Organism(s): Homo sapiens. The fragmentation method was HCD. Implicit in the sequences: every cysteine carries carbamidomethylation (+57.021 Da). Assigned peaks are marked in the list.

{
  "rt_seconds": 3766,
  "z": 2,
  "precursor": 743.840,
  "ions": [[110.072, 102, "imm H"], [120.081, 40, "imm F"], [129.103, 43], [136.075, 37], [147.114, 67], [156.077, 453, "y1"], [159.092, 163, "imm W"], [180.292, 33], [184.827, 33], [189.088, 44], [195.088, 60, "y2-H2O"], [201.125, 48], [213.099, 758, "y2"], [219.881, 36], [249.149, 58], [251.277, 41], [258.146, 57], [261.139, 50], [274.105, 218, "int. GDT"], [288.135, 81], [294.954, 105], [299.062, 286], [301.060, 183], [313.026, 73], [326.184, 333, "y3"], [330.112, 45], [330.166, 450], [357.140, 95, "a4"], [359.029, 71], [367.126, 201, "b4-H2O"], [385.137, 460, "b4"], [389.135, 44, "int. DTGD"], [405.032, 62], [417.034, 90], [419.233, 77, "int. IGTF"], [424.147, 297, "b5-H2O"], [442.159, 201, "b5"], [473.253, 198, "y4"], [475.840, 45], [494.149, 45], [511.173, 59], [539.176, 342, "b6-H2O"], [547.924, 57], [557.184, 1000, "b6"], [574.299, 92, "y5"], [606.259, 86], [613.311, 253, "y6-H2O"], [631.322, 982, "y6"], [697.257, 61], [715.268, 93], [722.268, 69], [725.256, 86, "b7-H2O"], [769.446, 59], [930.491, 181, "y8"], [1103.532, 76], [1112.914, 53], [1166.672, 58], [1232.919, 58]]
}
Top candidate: (pyro)-QGDTGDWIGTFLGH
Assignment confidence: fairly high, 90%
Calculated mass: 1485.6525 Da | Share of listed intensity explained: 70% | Backbone bonds with an ion: 9 of 13 | Species: Homo sapiens | Neutral mass: 1485.665 Da